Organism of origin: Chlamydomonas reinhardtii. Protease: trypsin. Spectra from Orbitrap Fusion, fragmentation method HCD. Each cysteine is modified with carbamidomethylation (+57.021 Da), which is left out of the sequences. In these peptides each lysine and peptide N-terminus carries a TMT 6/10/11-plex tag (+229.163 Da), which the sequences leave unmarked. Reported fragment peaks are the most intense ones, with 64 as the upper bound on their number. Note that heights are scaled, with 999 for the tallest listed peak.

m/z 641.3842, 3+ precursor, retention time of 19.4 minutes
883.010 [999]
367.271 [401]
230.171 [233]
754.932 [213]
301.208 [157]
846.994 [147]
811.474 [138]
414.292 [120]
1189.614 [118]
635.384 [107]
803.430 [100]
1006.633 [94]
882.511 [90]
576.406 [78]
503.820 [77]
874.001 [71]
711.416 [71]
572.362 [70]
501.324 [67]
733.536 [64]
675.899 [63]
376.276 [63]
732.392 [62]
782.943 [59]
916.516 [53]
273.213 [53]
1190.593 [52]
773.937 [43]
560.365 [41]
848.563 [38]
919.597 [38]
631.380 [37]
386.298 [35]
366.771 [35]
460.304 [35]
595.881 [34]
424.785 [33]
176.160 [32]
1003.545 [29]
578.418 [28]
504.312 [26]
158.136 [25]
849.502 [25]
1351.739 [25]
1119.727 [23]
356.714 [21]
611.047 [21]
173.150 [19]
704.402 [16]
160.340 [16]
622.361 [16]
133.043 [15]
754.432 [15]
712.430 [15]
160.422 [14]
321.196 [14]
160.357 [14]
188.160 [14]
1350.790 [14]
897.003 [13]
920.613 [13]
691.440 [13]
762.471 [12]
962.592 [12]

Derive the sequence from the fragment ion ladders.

Precursor m/z 641.3842 at 3+ works out to 1921.131 Da neutral mass.

In the y series, reading runs from the C-terminus and begins at water plus a proton (19.018):
y1 376.276: +357.258 = K(+229.16)
y2 733.536: +357.260 = K(+229.16)
y3 848.563: +115.027 = D
y4 919.597: +71.034 = A
y5 1006.633: +87.036 = S
y6 1119.727: +113.094 = L/I
y8 1350.790: +231.063 = a gap, perhaps A + C(+57.02)
From the last y ion up to MH+: 571.35 = a gap, perhaps R + W, after taking off the terminal +229.16

Stepping through the b ions from the N-terminus, beginning from a proton (1.007):
b1 301.208: +300.201 = A with the terminal +229.16
b2 414.292: +113.084 = L/I
b3 501.324: +87.032 = S
b4 572.362: +71.038 = A
b5 732.392: +160.030 = C(+57.02)
b6 803.430: +71.038 = A
b7 916.516: +113.086 = L/I
b8 1003.545: +87.029 = S
b? 1189.614: +186.069 = a gap, perhaps W, or A + D, or E + G
Subtracting water and the last b ion from MH+: 714.51 = possibly K(+229.16) + K(+229.16)

Answer: the peptide is AISACALSADKK, with calculated mass 1921.128 Da. The masses do not tell L from I, so that choice is not read from the ladders.

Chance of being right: 99%
Fragment assignments: 133.043: imm(C(cam)), 230.171: intact tag, 273.213: a1, 301.208: b1, 367.271: y2²⁺, 376.276: y1, 386.298: a2, 414.292: b2, 424.785: y3²⁺, 460.304: y4²⁺, 501.324: b3, 503.820: y5²⁺, 560.365: y6²⁺, 572.362: b4, 595.881: y7²⁺, 635.384: precursor-H2O³⁺, 675.899: y8²⁺, 704.402: a5, 711.416: y9²⁺, 732.392: b5, 733.536: y2, 754.932: y10²⁺, 773.937: b11²⁺, 803.430: b6, 811.474: y11²⁺, 848.563: y3, 916.516: b7, 919.597: y4, 1003.545: b8, 1006.633: y5, 1119.727: y6, 1189.614: b10, 1350.790: y8